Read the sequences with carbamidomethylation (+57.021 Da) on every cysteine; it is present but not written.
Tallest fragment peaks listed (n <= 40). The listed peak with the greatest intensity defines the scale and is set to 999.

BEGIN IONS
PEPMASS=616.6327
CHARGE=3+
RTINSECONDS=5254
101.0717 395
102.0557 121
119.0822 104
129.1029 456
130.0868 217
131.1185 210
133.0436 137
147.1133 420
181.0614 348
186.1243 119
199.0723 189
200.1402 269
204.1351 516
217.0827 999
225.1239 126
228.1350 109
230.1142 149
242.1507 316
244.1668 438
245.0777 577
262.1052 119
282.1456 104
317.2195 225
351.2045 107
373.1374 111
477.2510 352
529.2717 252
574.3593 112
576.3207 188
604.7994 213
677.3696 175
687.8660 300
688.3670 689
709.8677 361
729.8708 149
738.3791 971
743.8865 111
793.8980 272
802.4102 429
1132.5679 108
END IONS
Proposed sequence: DEQGPIRCNTTVCLGK
Confidence: 99%
Modifications: only the fixed ones
Calculated monoisotopic mass: 1846.8666 Da
Mass error: +5.2 ppm
Intensity explained: 64%
Cleavages seen: 10 of 15
Protein match: N-terminal kinase-like protein (SCYL1, Q96KG9)
Position in protein: 439-454
Taxon: Homo sapiens
Neutral mass: 1846.876 Da
Order not shown by the fragments: D1-E2, P5-I6, R7-T10
Peak identities:
y1	147.1133
y2	204.1351
y3	317.2195
y4	477.2510
y5	576.3207
y6	677.3696
y10++	604.7994
y12++	709.8677
y13++	738.3791
y14++	802.4102
b2	245.0777
b3	373.1374
y1-H2O	129.1029
y1-NH3	130.0868
y2-H2O	186.1243
y13-NH3++	729.8708
y14-NH3++	793.8980
a2	217.0827
imm(Q)	101.0717
imm(E)	102.0557
imm(C(cam))	133.0436

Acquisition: The sample comes from Homo sapiens. Proteins were subjected to digestion with trypsin. The data were collected using HCD fragmentation.